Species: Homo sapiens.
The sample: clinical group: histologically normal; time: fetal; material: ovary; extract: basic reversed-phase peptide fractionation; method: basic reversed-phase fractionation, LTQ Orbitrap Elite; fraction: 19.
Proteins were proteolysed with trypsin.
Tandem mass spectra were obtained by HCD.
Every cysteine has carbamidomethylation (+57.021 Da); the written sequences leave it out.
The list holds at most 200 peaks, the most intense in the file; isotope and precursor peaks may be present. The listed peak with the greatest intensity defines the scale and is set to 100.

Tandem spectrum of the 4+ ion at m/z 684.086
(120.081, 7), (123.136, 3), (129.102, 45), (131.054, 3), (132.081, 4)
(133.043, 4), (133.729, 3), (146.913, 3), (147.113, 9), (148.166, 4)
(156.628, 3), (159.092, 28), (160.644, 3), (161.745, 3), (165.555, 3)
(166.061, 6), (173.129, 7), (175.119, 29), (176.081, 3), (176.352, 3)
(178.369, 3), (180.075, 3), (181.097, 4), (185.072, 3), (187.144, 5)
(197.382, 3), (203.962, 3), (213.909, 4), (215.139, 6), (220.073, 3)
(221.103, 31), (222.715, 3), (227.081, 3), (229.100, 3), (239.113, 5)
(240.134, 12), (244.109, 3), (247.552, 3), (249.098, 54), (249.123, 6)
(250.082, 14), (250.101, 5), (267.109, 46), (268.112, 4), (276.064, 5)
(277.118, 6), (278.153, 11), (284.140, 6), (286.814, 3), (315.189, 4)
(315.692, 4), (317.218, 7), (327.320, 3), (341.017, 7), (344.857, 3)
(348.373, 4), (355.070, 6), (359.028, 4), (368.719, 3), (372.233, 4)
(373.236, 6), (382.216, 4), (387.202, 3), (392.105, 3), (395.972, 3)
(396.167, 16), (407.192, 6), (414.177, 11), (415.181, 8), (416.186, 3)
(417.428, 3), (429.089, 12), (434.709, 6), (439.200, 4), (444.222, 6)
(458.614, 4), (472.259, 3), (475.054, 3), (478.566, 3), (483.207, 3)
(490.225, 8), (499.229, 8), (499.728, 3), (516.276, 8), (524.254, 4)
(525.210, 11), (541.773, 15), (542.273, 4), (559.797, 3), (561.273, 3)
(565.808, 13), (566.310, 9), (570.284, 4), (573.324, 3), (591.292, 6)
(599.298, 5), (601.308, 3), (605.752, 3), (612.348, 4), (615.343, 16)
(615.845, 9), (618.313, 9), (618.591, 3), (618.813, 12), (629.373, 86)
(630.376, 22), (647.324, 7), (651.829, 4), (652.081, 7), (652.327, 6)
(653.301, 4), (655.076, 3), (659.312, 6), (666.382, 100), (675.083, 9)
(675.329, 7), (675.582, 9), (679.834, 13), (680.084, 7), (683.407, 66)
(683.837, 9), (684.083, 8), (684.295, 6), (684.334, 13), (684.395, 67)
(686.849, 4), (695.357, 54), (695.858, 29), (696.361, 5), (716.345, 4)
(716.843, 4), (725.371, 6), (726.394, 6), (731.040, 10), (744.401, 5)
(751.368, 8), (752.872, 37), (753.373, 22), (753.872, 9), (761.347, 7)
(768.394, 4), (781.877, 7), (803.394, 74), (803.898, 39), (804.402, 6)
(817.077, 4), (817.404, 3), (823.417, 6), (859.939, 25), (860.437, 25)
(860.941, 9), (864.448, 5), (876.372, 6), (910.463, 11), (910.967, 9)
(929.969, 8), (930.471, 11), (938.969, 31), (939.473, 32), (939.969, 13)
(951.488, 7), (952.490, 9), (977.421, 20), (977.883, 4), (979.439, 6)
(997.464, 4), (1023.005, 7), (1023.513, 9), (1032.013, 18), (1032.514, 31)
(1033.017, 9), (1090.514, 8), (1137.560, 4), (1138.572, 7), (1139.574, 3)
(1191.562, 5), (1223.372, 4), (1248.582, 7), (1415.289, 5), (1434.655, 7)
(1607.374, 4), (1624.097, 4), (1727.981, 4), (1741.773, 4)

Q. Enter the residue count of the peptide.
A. 22 residues.

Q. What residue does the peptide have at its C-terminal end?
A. Arginine [R].

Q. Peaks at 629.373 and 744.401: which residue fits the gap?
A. Peak-to-peak difference 115.028; matches aspartate (D), residue mass 115.027.

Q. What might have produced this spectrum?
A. EHFEKWGTLTDCVVMRDPQTKR [0.99]

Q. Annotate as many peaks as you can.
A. y1 175.119, y5 629.373, y5 2+ 315.189, y6 744.401, y8 2+ 516.276, y9 2+ 565.808, y10 2+ 615.343, y11 2+ 695.357, y12 2+ 752.872, y13 2+ 803.394, y14 2+ 859.939, y15 2+ 910.463, y16 2+ 938.969, y17 2+ 1032.013, y18 3+ 731.040, y21 4+ 651.829, b2 267.109, b3 414.177, y5-NH3 612.348, y6-H2O 726.394, y11-NH3 2+ 686.849, y16-H2O 2+ 929.969, y17-H2O 2+ 1023.005, b2-H2O 249.098, b3-H2O 396.167, b4-H2O 525.210, b5-H2O 653.301, b8-H2O 2+ 499.229, a2 239.113, parent-NH3 4+ 679.834, parent 4+ 684.083, internal-TL-CO 187.144, internal-TL 215.139, internal-WG 244.109, internal-FE-CO 249.123, internal-DC 276.064, internal-FE 277.118, internal-EKW 444.222, internal-HFEK 542.273, internal-FEKW 591.292, immonium F 120.081, immonium C(cam) 133.043, immonium W 159.092, b2-H2O M+1 250.101, b2 M+1 268.112, b8-H2O 2+ M+1 499.728, y9 2+ M+1 566.310, y10 2+ M+1 615.845, y5 M+1 630.376, y21 4+ M+1 652.081, y21 4+ M+2 652.327, parent-NH3 4+ M+1 680.084, parent 4+ M+1 684.334, y11 2+ M+1 695.858, y11 2+ M+2 696.361, y12 2+ M+1 753.373, y12 2+ M+2 753.872, y13 2+ M+1 803.898, y13 2+ M+2 804.402, y14 2+ M+1 860.437, y14 2+ M+2 860.941, y15 2+ M+1 910.967, y16-H2O 2+ M+1 930.471, y16 2+ M+1 939.473, y16 2+ M+2 939.969, y17-H2O 2+ M+1 1023.513, y17 2+ M+1 1032.514, y17 2+ M+2 1033.017